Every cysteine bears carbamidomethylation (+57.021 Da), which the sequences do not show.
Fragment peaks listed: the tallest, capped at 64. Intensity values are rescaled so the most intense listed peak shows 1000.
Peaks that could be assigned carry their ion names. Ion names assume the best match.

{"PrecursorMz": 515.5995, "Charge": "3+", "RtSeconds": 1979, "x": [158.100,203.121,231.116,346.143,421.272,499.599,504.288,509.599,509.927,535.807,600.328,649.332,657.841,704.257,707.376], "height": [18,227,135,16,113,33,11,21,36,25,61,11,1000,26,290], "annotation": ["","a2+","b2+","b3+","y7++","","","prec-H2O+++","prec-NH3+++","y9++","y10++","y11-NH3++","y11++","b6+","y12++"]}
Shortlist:
* MVDENDIRALNVR (0.90)
Elemental formula: C63H109N21O22S
Error: -0.6 ppm
Intensity explained: 97%
Cleavages seen: 5 of 12
Order not shown by the fragments: N5-D6, I7-R13

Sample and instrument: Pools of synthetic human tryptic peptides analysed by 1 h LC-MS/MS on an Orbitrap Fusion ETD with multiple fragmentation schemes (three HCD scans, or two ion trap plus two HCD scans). Sample conditions: run type: standard. Fragmented using HCD. The peptides are synthetic standards.